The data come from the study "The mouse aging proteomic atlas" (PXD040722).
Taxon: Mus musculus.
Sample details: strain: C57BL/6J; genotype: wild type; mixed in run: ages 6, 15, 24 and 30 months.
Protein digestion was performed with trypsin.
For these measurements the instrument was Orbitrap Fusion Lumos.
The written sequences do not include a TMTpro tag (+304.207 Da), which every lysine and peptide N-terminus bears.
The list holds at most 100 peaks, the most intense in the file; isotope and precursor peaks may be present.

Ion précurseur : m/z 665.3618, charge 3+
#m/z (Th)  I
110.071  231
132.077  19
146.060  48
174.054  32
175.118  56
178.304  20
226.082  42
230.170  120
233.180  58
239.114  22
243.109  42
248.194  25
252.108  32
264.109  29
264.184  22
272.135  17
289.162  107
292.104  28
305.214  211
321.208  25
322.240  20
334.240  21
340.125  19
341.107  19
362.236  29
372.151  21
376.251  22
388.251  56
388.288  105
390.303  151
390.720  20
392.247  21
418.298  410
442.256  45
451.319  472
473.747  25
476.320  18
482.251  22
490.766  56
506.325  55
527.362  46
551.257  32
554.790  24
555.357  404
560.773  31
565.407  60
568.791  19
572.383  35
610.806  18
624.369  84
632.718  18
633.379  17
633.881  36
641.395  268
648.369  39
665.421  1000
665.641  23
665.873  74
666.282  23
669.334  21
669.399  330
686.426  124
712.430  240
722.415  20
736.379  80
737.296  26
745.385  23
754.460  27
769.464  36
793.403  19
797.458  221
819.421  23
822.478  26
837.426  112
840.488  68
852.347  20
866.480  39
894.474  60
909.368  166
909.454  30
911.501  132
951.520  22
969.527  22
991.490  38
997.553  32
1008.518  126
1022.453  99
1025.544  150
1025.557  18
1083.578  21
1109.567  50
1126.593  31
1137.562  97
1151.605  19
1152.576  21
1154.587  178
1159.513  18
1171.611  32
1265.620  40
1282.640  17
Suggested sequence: IHNQNNEQAW[Trp->Kynurenin]K (0.90)
Modifications: oxidation to kynurenine on W10
Formula: C74[13C]14H138N22[15N]4O26
Theoretical neutral mass: 1993.0627 Da
Precursor mass error: +0.5 ppm
Bond coverage: 10 of 10
Organism: Mus musculus
Labelled peaks: 110.07 = Imm-H | 243.11 = internal NQ | 252.11 = internal HN | 305.21 = cleaved tag | 372.15 = internal NEQ | 390.30 = a1 | 390.72 = b4-NH3^2 | 418.30 = b1 | 451.32 = y1 | 527.36 = a2 | 555.36 = b2 | 568.79 = b7-H2O^2 | 624.37 = y2-NH3 | 641.40 = y2 | 669.40 = b3 | 712.43 = y3 | 769.46 = a4 | 797.46 = b4 | 822.48 = y4-H2O | 840.49 = y4 | 894.47 = b5-NH3 | 911.50 = b5 | 951.52 = y5-H2O | 969.53 = y5 | 997.55 = a6 | 1008.52 = b6-NH3 | 1025.54 = b6 | 1083.58 = y6 | 1126.59 = a7 | 1137.56 = b7-NH3 | 1154.59 = b7 | 1265.62 = b8-NH3 | 1282.64 = b8